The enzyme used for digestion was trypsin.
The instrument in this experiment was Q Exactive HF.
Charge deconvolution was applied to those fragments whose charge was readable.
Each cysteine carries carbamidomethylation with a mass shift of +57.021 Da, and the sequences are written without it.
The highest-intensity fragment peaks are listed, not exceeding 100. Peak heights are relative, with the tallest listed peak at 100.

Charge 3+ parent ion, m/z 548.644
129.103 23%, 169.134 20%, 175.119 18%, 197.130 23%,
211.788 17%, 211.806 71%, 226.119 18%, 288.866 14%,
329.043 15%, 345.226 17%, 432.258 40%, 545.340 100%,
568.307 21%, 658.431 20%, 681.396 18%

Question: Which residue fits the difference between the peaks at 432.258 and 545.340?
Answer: The step is 113.082; leucine or isoleucine (L/I) has residue mass 113.084 and matches it.

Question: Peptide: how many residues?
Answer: A total of 15 residues.

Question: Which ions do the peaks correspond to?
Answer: 545.340 y5, 432.258 y4, 197.130 int PV, 568.307 b5, 658.431 y6, 169.134 int PV-CO, 681.396 b6, 226.119 b2-H2O, 175.119 y1, 345.226 y3

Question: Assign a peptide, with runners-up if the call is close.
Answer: KDQPVIGM(+15.99)TILSGLR
Confidence: 99%

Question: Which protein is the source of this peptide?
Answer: DUF2147 domain-containing protein (H16_A3181, Q0K6W5), residues 85 to 99.

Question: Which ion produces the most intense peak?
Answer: The ion y5 gives the peak at m/z 545.340; it corresponds to the last 5 residues (LSGLR), charge 1+.

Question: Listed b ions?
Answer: b5 and b6.

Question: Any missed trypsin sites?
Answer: Yes, 1; the enzyme did not cut after K1.